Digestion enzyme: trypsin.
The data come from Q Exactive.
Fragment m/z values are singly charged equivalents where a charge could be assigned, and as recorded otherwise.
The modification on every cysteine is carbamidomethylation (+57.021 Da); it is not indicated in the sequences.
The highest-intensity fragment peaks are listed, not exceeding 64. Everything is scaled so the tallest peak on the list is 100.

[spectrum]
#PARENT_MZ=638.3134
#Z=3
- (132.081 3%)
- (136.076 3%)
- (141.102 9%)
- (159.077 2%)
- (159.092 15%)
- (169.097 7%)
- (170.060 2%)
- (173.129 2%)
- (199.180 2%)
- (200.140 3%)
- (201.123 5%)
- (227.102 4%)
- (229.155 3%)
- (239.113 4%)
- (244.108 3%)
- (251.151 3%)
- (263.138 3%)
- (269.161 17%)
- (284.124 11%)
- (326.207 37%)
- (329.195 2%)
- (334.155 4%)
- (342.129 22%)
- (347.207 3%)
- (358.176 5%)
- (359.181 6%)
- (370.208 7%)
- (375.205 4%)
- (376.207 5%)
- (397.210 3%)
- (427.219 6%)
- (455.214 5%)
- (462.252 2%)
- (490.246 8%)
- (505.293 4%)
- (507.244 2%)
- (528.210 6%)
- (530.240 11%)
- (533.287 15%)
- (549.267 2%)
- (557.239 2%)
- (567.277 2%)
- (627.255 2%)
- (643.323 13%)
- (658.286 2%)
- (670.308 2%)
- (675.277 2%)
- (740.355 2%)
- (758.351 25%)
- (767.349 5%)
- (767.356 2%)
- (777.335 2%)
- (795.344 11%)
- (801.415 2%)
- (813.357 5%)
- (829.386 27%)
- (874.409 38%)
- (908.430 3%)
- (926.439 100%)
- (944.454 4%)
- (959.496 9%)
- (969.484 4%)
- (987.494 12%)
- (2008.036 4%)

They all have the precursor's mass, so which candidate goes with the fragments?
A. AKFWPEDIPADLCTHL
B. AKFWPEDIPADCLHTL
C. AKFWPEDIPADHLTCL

Option: A; peptide: AKFWPEDIPADLCTHL. Matched b and y ions per candidate: 12 for A, 10 for B and 9 for C.

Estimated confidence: 99%
Identified fragments: 141.102 [internal PA-CO], 159.092 [immonium W], 169.097 [internal PA], 200.140 [b2], 227.102 [internal PE], 239.113 [internal TH], 251.151 [y2-H2O], 269.161 [y2], 284.124 [internal PAD], 329.195 [b3-H2O], 334.155 [internal FW], 342.129 [internal PED], 347.207 [b3], 370.208 [y3], 397.210 [internal DIPA], 455.214 [internal PEDI], 462.252 [internal KFW], 505.293 [a4], 528.210 [internal WPED], 530.240 [y4], 533.287 [b4], 557.239 [internal PADLC], 643.323 [y5], 658.286 [internal PADLCT], 758.351 [y6], 829.386 [y7], 874.409 [b7], 908.430 [y8-H2O], 926.439 [y8], 959.496 [a8], 969.484 [b8-H2O], 987.494 [b8]